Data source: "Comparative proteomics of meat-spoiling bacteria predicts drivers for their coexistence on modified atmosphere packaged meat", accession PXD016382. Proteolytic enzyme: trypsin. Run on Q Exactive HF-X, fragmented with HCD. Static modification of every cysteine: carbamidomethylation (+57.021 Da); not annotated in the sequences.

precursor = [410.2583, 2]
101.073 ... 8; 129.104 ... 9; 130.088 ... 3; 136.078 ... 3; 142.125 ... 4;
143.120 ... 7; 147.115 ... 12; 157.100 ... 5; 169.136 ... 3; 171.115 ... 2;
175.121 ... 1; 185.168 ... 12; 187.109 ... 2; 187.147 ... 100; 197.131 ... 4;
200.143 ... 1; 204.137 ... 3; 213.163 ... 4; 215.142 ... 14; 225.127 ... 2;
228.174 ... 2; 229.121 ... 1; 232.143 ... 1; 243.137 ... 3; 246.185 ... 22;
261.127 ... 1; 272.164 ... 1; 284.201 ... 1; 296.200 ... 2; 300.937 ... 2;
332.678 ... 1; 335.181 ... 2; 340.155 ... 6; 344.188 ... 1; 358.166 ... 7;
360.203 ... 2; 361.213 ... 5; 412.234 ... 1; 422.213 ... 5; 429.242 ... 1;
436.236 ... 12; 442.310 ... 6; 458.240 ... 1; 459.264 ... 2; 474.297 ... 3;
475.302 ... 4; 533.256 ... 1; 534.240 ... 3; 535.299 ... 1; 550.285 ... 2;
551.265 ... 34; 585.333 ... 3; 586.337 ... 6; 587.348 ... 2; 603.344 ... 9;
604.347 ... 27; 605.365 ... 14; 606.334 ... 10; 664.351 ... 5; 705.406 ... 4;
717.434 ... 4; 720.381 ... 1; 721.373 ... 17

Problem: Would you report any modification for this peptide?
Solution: Negative.

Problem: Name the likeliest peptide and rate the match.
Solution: TLYPVVK 95%

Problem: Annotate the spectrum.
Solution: y1-H2O 129.104, y1-NH3 130.088, Y immonium 136.078, y1 147.115, a2 187.147, b2-H2O 197.131, b2 215.142, y2-H2O 228.174, y2 246.185, internal YP 261.127, internal PVV 296.200, y4 442.310, internal YPVV 459.264
Apparently also in the isolation window: TIEIDVK [z=2] - b3 344.188, y3 361.213, y4 474.297, y5 603.344